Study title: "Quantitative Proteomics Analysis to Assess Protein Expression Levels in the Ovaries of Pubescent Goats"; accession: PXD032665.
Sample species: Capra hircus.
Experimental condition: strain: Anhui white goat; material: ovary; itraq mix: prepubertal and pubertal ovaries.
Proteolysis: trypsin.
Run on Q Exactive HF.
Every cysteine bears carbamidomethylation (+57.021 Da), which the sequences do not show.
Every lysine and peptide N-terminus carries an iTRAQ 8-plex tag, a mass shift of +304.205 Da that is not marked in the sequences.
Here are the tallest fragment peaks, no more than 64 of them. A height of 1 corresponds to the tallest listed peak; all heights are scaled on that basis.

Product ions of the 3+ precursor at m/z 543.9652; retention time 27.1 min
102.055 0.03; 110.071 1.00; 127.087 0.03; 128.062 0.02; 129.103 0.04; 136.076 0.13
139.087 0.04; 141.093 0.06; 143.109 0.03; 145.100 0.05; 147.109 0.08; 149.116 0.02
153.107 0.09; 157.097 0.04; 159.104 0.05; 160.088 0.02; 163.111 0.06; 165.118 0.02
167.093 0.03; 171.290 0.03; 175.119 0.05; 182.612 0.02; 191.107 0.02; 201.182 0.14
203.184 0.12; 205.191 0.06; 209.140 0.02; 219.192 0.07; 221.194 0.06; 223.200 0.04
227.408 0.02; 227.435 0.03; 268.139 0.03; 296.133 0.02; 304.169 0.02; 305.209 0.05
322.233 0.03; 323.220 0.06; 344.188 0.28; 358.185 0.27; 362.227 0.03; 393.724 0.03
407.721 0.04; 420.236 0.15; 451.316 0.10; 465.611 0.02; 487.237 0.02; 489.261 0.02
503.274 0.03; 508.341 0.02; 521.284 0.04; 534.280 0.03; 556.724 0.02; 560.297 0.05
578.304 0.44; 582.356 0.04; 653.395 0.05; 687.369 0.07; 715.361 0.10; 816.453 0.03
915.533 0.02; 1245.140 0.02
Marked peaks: 451.316 = y1; 582.356 = y2; 653.395 = y3; 816.453 = y4; 915.533 = y5; 420.236 = b1; 521.284 = b2; 578.304 = b3; 715.361 = b4; 358.185 = b4++; 407.721 = b5++; 489.261 = b6++; 503.274 = b2-H2O; 560.297 = b3-H2O; 687.369 = a4; 296.133 = internal TGH; 110.071 = immonium H; 136.076 = immonium Y; 305.209 = whole tag
Candidates: {"DTGHVYAMK": "near certain"}
Mods: only the fixed ones | Theoretical neutral mass: 1628.8806 Da | Precursor mass error: -4.2 ppm | Backbone bonds with an ion: 8 of 8 | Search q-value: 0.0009 | From protein: non-specific serine/threonine protein kinase (STK38, A0A452E4G5) | Residues: 110-118 | Protein's organism: Capra hircus | Order taken from the database: none